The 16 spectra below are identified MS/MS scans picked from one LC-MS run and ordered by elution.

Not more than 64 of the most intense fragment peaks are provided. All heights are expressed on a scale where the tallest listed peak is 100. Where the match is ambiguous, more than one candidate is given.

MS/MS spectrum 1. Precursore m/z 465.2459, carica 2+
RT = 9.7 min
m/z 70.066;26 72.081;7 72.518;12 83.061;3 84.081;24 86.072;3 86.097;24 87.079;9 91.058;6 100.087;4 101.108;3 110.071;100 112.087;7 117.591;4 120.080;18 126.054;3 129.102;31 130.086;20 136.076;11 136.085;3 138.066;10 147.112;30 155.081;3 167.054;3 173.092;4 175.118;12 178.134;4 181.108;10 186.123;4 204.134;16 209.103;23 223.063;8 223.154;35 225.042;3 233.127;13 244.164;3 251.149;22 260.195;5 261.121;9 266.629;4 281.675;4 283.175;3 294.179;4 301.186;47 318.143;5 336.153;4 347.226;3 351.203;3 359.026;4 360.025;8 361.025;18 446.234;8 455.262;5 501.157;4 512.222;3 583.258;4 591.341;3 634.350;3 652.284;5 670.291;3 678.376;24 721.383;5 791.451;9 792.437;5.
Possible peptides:
* HATAMASLK [0.99]
Precursor mass error: -3.0 ppm; Explained intensity: 41%; Order not shown by the fragments: T3-M5
Fragment matches: 110.071 [imm(H)], 129.102 [y1-H2O], 147.112 [y1], 84.081 [imm(K-NH3)], 86.097 [imm(L/I)], 209.103 [b2], 130.086 [y1-NH3], 181.108 [a2], 721.383 [y7], 260.195 [y2], 652.284 [b7-H2O], 792.437 [y8], 583.258 [b6], 347.226 [y3], 101.108 [imm(K)], 512.222 [b5], 670.291 [b7]

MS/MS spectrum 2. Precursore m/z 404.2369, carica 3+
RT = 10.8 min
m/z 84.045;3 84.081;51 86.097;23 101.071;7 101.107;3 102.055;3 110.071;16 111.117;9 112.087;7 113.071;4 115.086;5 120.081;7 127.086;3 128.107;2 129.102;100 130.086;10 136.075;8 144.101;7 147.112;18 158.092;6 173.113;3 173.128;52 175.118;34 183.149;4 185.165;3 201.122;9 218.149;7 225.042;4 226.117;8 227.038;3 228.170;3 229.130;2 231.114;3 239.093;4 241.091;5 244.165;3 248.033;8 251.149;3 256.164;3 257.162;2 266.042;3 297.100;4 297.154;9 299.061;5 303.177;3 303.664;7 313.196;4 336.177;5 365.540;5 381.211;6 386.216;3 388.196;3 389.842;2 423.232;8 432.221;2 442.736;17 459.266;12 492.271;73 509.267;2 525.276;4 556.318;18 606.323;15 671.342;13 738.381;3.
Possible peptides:
* VKVGRPDAAAAR [0.99]
Precursor mass error: -4.4 ppm; Explained intensity: 37%; Order not shown by the fragments: G4-R5, P6-D7
Fragment matches: 492.271 [y10++], 84.081 [imm(K-NH3)], 175.118 [y1], 556.318 [y11++], 442.736 [y9++], 671.342 [y7], 459.266 [y5], 112.087 [imm(R-NH3)], 158.092 [y1-NH3], 336.177 [y7++], 313.196 [int. VGR], 228.170 [b2], 101.107 [imm(K)], 229.130 [y2-NH3]

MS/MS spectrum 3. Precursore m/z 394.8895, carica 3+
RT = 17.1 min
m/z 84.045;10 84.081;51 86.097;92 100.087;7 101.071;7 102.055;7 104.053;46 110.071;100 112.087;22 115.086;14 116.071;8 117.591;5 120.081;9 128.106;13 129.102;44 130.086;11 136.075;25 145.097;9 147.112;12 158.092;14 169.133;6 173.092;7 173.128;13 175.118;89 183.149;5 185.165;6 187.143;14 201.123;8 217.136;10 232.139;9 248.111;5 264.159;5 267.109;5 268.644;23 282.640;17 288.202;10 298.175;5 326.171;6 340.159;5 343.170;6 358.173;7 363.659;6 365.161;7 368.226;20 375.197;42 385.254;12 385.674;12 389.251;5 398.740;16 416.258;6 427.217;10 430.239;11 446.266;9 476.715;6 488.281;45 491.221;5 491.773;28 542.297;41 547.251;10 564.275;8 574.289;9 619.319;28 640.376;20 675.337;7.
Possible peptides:
* VTADRPLPSAR [0.99]
Precursor mass error: -4.2 ppm; Explained intensity: 32%; Order not shown by the fragments: A3-D4, P6-L7, P8-A10
Fragment matches: 86.097 [imm(L/I)], 175.118 [y1], 542.297 [y10++], 491.773 [y9++], 112.087 [imm(R-NH3)], 640.376 [y6], 398.740 [y7++], 158.092 [y1-NH3], 173.128 [a2], 430.239 [y4], 201.123 [b2], 343.170 [int. ADR], 298.175 [int. LPS]

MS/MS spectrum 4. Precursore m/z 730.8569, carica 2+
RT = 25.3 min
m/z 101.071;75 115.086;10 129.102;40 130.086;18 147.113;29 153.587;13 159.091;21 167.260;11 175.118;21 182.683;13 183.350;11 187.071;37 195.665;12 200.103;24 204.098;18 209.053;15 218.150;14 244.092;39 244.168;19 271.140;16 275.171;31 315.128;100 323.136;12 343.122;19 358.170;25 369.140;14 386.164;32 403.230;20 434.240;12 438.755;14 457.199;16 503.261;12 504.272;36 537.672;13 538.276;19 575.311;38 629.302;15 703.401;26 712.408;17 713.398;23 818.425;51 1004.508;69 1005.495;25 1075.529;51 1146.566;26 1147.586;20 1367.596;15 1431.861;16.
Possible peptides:
* ADQAAWDKATQGAK [0.99]
Precursor mass error: -4.3 ppm; Explained intensity: 72%; Order not shown by the fragments: A1-D2
Fragment matches: 315.128 [b3], 101.071 [imm(Q)], 1004.508 [y9], 1075.529 [y10], 818.425 [y8], 129.102 [y1-H2O], 244.092 [int. DQ], 575.311 [y6], 187.071 [b2], 504.272 [y5], 386.164 [b4], 275.171 [y3], 147.113 [y1], 1146.566 [y11], 703.401 [y7], 358.170 [a4], 200.103 [int. QA], 159.091 [imm(W)], 403.230 [y4], 538.276 [y10++], 130.086 [y1-NH3], 271.140 [int. QAA], 457.199 [b5], 629.302 [y12-NH3++], 218.150 [y2], 369.140 [b4-NH3]

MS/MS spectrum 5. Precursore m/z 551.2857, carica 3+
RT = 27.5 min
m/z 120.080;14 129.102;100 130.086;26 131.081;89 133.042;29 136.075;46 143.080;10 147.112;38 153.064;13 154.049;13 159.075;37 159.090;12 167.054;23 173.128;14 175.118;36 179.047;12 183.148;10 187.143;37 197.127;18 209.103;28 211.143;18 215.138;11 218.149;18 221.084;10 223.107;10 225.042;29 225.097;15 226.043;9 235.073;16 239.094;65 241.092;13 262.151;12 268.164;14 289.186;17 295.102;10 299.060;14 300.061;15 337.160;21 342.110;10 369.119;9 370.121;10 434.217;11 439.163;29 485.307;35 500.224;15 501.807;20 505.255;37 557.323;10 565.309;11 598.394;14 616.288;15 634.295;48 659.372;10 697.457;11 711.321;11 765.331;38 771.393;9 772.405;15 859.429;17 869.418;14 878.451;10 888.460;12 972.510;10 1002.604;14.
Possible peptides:
* SASM[+15.9949]EQPAHVIPVAAK [0.99]
Precursor mass error: -2.8 ppm; Explained intensity: 32%; Order not shown by the fragments: S1-A2, S3-Q6, P7-H9, P12-V13
Fragment matches: 129.102 [y1-H2O], 131.081 [a2], 147.112 [y1], 159.075 [b2], 485.307 [y5], 130.086 [y1-NH3], 501.807 [y10++], 218.149 [y2], 289.186 [y3], 268.164 [int. PVA], 598.394 [y6], 1002.604 [y10], 697.457 [y7], 557.323 [y11-NH3++]

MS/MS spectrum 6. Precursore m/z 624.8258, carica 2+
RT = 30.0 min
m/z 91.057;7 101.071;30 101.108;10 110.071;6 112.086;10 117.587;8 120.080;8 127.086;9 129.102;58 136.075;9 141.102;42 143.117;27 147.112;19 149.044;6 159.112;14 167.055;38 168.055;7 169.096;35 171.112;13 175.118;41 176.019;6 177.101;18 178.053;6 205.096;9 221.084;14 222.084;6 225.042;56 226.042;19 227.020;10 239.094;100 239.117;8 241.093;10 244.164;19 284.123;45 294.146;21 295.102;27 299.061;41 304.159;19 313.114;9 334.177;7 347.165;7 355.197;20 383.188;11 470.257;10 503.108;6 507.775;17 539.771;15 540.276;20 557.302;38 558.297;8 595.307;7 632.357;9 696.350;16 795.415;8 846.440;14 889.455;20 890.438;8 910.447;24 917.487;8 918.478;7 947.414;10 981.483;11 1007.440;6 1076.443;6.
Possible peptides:
* VAPADVTTTVM[+15.9949]K [0.90]
Precursor mass error: -4.9 ppm; Explained intensity: 25%; Order not shown by the fragments: V1-A2, T8-V10
Fragment matches: 129.102 [y1-H2O], 143.117 [a2], 910.447 [y8], 294.146 [y2], 540.276 [y10++ isotope], 147.112 [y1], 507.775 [y10-CH4SO++], 696.350 [y6], 539.771 [y10++], 171.112 [b2], 981.483 [y9], 101.108 [imm(K)], 632.357 [y6-CH4SO], 917.487 [y9-CH4SO], 795.415 [y7], 595.307 [y5]

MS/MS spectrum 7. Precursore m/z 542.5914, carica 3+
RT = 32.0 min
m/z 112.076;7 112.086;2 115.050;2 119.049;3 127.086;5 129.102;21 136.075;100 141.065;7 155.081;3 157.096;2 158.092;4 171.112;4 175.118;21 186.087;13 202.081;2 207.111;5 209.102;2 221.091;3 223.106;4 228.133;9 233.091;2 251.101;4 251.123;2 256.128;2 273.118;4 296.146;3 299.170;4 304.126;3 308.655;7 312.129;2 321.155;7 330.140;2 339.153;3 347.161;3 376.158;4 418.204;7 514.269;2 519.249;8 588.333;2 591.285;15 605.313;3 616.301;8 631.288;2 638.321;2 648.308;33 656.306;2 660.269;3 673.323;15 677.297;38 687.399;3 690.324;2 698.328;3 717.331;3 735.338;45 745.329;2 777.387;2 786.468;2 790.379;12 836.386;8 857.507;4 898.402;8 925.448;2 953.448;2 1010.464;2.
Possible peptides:
* RQYNDLYGPTAGDR [0.99]
Precursor mass error: -4.3 ppm; Explained intensity: 61%; Order not shown by the fragments: Q2-D5, G12-D13
Fragment matches: 136.075 [imm(Y)], 735.338 [y13++], 677.297 [b5], 175.118 [y1], 673.323 [y7], 790.379 [b6], 836.386 [y8], 616.301 [y6], 519.249 [y5], 308.655 [y6++], 418.204 [y4], 127.086 [int. GP-CO], 273.118 [y2-NH3], 158.092 [y1-NH3], 155.081 [int. GP], 221.091 [int. YG], 660.269 [b5-NH3], 347.161 [y3], 339.153 [b5++], 112.086 [imm(R-NH3)], 925.448 [a7], 330.140 [y3-NH3], 953.448 [b7], 1010.464 [b8], 256.128 [int. GPT], 251.123 [y5-H2O++]

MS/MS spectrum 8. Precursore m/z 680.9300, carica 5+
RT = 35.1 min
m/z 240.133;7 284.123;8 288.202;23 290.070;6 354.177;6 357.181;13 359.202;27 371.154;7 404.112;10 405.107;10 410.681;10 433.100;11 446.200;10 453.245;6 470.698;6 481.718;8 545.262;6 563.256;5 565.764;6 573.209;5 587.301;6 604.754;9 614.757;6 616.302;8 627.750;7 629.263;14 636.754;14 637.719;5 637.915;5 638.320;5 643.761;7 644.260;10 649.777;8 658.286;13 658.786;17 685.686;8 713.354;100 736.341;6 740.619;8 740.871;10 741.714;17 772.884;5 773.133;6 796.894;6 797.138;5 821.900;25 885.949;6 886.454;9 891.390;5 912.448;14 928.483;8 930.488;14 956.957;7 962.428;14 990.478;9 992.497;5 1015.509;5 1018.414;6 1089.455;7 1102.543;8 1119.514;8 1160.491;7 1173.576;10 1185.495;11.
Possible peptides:
* ESPEGAAHQEAAPAAGGVKPSDAVASSSKPAADSPR [0.90]
Precursor mass error: -4.5 ppm; Explained intensity: 48%; Order not shown by the fragments: E1-S2, P3-A12, P13-A14, G16-V18, P20-V24, S28-K29, A32-D33, S34-R36
Fragment matches: 713.354 [y7], 359.202 [y3], 821.900 [y17++], 741.714 [y24+++], 357.181 [y7++], 1173.576 [y12], 886.454 [y18++ isotope], 1102.543 [y11], 616.302 [y6], 284.123 [int. PEG], 685.686 [y22+++], 928.483 [y9], 1160.491 [b12-H2O], 1089.455 [b11-H2O], 240.133 [int. AAP], 371.154 [int. SPEG], 453.245 [int. PAAGGV], 885.949 [y18++], 545.262 [y5], 1018.414 [b10-H2O], 354.177 [int. PAAGG], 637.915 [y34^5 isotope], 992.497 [y21++], 1015.509 [y10], 637.719 [y34^5], 563.256 [int. PEGAAH]

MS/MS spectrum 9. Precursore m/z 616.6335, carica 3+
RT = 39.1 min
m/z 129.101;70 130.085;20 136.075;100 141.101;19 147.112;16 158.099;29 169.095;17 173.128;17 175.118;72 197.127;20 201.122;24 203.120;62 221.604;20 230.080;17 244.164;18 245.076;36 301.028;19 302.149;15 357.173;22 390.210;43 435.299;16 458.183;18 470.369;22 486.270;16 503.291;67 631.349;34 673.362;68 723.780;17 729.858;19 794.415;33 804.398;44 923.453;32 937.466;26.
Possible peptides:
* VGAENQTGPAEYQISQR [0.90]
Precursor mass error: -1.2 ppm; Explained intensity: 52%; Order not shown by the fragments: V1-E4, N5-A10, S15-Q16
Fragment matches: 136.075 [imm(Y)], 175.118 [y1], 129.101 [a2], 503.291 [y4], 390.210 [y3], 631.349 [y5], 794.415 [y6], 923.453 [y7], 201.122 [int. IS], 357.173 [b4], 141.101 [int. PA-CO], 173.128 [int. IS-CO], 169.095 [int. PA]

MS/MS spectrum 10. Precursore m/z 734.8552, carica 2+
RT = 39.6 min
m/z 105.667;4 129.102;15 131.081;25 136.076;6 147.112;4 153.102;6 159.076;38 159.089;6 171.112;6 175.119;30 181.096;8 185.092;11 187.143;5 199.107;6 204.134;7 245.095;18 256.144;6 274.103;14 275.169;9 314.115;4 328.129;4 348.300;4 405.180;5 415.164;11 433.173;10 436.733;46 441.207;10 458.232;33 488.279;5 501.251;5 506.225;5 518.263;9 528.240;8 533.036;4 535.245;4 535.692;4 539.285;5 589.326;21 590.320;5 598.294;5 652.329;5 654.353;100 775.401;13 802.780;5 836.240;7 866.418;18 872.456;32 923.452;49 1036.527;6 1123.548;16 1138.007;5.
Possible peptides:
* TPM[+15.9949]SLGPDPVPADR [0.90]
Precursor mass error: -4.7 ppm; Explained intensity: 50%; Order not shown by the fragments: T1-P2, P7-D8, P9-V10, P11-D13
Fragment matches: 654.353 [y6], 923.452 [y9], 458.232 [y4], 175.119 [y1], 866.418 [y8], 245.095 [int. PM[+15.9949]], 1123.548 [y11], 415.164 [b4-H2O], 433.173 [b4], 441.207 [y4-NH3], 528.240 [b5-H2O], 181.096 [b2-H2O], 199.107 [b2], 1036.527 [y10], 171.112 [a2], 405.180 [a4], 539.285 [y5-H2O], 328.129 [b3-H2O]

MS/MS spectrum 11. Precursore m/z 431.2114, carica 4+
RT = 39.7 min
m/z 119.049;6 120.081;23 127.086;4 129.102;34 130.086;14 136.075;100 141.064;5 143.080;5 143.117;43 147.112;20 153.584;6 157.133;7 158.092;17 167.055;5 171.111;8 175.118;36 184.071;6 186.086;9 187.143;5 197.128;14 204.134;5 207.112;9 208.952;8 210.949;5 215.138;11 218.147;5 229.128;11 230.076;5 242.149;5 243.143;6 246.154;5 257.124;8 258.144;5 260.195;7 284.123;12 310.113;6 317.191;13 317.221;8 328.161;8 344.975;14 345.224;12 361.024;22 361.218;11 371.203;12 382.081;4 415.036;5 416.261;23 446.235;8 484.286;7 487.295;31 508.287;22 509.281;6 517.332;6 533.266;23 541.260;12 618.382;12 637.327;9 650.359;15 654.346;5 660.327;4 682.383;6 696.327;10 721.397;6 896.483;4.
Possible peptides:
* AVNDTMGHDVGDHLLK [0.90]
Precursor mass error: -2.2 ppm; Explained intensity: 18%; Order not shown by the fragments: A1-V2, N3-H8, D9-V10, G11-H13
Fragment matches: 143.117 [a2], 129.102 [y1-H2O], 147.112 [y1], 130.086 [y1-NH3], 171.111 [b2], 260.195 [y2], 682.383 [y6], 187.143 [y3++], 896.483 [y8]
Another precursor seems to contribute: NAAADQAYAAVAR, charge 3, m/z 431.22; its peaks: 175.118 [y1], 186.086 [b2], 246.154 [y2], 257.124 [b3], 328.161 [b4], 345.224 [y3], 416.261 [y4], 487.295 [y5], 650.359 [y6], 721.397 [y7]

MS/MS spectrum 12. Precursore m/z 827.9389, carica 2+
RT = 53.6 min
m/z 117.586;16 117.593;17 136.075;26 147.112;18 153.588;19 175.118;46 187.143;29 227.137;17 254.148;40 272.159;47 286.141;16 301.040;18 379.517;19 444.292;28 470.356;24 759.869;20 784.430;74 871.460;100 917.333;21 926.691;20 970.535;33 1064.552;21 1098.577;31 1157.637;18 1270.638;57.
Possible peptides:
* VATLGDQVSPQDVVAR [0.99]
Precursor mass error: -3.2 ppm; Explained intensity: 61%; Order not shown by the fragments: V1-T3, G5-D6, P10-D12, V13-A15
Fragment matches: 871.460 [b9], 784.430 [b8], 1270.638 [y12], 272.159 [b3], 175.118 [y1], 254.148 [b3-H2O], 970.535 [y9], 1098.577 [y10], 444.292 [y4], 286.141 [int. LGD]

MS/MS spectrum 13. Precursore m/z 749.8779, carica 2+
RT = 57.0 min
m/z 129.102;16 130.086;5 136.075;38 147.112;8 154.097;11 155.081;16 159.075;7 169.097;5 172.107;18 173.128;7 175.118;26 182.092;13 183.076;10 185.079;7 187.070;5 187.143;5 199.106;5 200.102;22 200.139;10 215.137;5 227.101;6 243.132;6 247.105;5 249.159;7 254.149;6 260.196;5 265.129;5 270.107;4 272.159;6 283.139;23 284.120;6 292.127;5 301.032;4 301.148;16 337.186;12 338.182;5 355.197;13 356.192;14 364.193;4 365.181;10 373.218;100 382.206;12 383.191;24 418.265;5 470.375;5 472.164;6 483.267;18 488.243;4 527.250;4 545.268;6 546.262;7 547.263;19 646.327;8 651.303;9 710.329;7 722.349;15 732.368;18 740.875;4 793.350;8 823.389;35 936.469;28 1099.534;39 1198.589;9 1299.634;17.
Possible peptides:
* QATVYLTAYDPTR [0.99]
Precursor mass error: -3.4 ppm; Explained intensity: 64%; Order not shown by the fragments: Q1-A2, P11-T12
Fragment matches: 373.218 [y3], 1099.534 [y9], 136.075 [imm(Y)], 823.389 [y7], 936.469 [y8], 175.118 [y1], 383.191 [b4-NH3], 283.139 [b3-H2O], 200.102 [b2], 172.107 [a2], 1299.634 [y11], 301.148 [b3], 722.349 [y6], 356.192 [y3-NH3], 182.092 [b2-H2O], 382.206 [b4-H2O], 183.076 [b2-NH3], 1198.589 [y10], 651.303 [y5], 545.268 [b5-H2O], 272.159 [int. ATV], 284.120 [b3-NH3], 254.149 [int. ATV-H2O], 187.143 [int. LT-CO], 215.137 [int. LT], 199.106 [int. PT], 488.243 [y4], 740.875 [precursor-H2O++]

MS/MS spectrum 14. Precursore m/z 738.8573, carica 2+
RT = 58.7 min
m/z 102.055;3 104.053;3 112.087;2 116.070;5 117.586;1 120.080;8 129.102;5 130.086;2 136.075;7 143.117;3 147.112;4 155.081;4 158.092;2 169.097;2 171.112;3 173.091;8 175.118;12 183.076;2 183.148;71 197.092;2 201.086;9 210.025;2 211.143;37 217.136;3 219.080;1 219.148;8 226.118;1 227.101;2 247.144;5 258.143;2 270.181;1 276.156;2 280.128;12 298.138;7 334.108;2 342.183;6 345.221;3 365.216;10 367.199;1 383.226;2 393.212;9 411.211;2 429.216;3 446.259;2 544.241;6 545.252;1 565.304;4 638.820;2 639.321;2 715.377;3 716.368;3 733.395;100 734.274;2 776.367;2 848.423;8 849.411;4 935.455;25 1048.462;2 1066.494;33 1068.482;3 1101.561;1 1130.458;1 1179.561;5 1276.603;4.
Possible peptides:
* EAPIMSDPAGYGIR [0.99]
Precursor mass error: -5.3 ppm; Explained intensity: 80%; Order not shown by the fragments: E1-A2, P8-A9, G10-Y11, G12-I13
Fragment matches: 733.395 [y7], 183.148 [int. PI-CO], 211.143 [int. PI], 1066.494 [y10], 935.455 [y9], 280.128 [b3-H2O], 175.118 [y1], 393.212 [b4-H2O], 201.086 [b2], 173.091 [a2], 848.423 [y8], 298.138 [b3], 136.075 [imm(Y)], 544.241 [int. PIMSD], 342.183 [int. PIM], 565.304 [y5], 716.368 [y7-NH3], 171.112 [int. GI], 345.221 [y3], 102.055 [a1], 104.053 [imm(M)], 143.117 [int. GI-CO], 429.216 [int. PIMS], 183.076 [b2-H2O], 112.087 [imm(R-NH3)], 169.097 [int. AP], 639.321 [y12++ isotope], 334.108 [int. MSD], 638.820 [y12++], 158.092 [y1-NH3], 219.080 [int. MS], 226.118 [int. PAG], 367.199 [y7++]

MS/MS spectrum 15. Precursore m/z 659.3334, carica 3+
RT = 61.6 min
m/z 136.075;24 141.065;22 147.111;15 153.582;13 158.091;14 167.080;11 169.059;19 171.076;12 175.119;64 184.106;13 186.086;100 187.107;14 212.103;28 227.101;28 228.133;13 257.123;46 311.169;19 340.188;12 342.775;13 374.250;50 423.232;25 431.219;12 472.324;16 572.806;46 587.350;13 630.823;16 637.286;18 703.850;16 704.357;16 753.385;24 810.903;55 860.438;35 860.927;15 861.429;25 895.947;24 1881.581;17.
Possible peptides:
* ANAVDVFDLADRAEDAKR [0.90]
Precursor mass error: +1.2 ppm; Explained intensity: 59%; Order not shown by the fragments: A1-N2, F7-D8, L9-D11, R12-D15, A16-K17
Fragment matches: 186.086 [b2], 175.119 [y1], 810.903 [y14++], 374.250 [y3], 257.123 [b3], 572.806 [y10++], 860.438 [y15++], 423.232 [y7++], 895.947 [y16++], 753.385 [y13++], 169.059 [b2-NH3], 704.357 [y12++ isotope], 703.850 [y12++], 158.091 [a2]

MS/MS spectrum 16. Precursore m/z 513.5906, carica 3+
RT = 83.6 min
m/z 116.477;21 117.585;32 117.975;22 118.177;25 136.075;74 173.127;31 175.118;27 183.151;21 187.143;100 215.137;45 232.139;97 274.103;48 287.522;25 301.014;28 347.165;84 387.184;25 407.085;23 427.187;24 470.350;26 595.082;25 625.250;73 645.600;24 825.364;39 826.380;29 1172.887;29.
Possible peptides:
* TIASDLITVYDDGR [0.90]
Precursor mass error: -8.1 ppm; Explained intensity: 61%; Order not shown by the fragments: T1-I2, A3-I7, T8-V9, Y10-D11
Fragment matches: 187.143 [a2], 232.139 [y2], 347.165 [y3], 136.075 [imm(Y)], 625.250 [y5], 274.103 [int. ASD], 215.137 [b2], 825.364 [y7], 175.118 [y1], 387.184 [int. IASD]

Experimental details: Species sampled: Nitrospira moscoviensis. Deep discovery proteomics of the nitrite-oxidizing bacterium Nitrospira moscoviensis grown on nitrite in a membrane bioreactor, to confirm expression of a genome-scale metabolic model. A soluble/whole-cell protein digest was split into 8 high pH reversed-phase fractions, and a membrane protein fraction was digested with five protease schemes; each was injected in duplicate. Conditions of this sample: run type: fraction series; strain: M-1; genome: NZ_CP011801.1; material: cells; medium: NOB mineral salts medium with nitrite; setting: membrane bioreactor, steady state; extract: soluble protein fraction, high pH reversed-phase fractionated; fraction: high pH fraction 3. enzyme=trypsin. The experiment used Q Exactive as its mass spectrometer.